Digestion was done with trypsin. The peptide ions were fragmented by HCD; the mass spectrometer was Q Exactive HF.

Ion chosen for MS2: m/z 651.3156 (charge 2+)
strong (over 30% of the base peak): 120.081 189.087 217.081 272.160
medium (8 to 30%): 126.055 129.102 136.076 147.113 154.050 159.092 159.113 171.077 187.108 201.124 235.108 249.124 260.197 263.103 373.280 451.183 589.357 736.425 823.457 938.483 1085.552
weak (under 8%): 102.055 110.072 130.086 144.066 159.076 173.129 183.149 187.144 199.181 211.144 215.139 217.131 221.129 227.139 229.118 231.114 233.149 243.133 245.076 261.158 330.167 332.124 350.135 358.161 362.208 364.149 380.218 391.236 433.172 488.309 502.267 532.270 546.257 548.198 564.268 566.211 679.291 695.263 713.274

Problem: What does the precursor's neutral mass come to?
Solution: Take the m/z, subtract 1.00728, multiply what remains by 2, and you get 1300.617 Da.

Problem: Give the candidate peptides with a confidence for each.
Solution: SEFDSFTDILK
Certainty: secure

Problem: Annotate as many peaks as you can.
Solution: F immonium = 120.081; a2 = 189.087; b2 = 217.081; y7 = 823.457; y8 = 938.483; y9 = 1085.552; internal FT = 249.124; y1 = 147.113; y1-H2O = 129.102; internal SF = 235.108; y2 = 260.197; internal FD = 263.103; y5 = 589.357; internal DI-CO = 201.124; internal DSFT = 451.183; y6 = 736.425; y3 = 373.280; b3 = 364.149; b5 = 566.211; y1-NH3 = 130.086; y4 = 488.309; internal FT-CO = 221.129; internal TDI = 330.167; internal FDS = 350.135; internal FT-H2O = 231.114; b5-H2O = 548.198; internal FDS-H2O = 332.124; E immonium = 102.055; b6 = 713.274; internal DI = 229.118; b6-H2O = 695.263